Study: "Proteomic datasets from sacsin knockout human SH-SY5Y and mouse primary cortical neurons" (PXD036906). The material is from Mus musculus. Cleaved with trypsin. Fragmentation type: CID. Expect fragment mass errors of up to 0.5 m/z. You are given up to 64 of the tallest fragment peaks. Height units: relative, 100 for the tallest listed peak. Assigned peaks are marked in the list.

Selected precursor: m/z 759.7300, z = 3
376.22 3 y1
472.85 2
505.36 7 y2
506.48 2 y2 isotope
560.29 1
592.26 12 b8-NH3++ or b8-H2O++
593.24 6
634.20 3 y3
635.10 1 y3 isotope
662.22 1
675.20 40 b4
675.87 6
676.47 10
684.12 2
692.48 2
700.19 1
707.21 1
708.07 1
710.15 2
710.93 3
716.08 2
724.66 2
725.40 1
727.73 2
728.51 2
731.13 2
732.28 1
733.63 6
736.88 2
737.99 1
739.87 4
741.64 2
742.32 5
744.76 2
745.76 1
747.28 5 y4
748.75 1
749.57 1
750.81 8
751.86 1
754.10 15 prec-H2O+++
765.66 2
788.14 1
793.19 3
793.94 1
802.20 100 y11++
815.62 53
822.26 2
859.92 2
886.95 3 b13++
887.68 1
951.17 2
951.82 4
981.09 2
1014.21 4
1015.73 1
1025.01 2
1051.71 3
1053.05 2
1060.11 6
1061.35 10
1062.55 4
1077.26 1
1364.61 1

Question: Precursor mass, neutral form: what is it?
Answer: Using (m/z − 1.00728) × 3, the mass is 2276.168 Da.

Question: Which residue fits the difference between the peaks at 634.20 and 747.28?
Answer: The difference is 113.08, which corresponds to leucine or isoleucine (L/I), residue mass 113.08.

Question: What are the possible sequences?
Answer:
1. [TMT6plex]-SNEDLRQQNSELEEK[TMT6plex] 99%

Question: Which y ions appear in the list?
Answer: y1, y2, y3, y4 and y11.

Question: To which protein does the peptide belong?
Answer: Golgin subfamily A member 2 (Golga2, Q921M4), residues 306 to 320.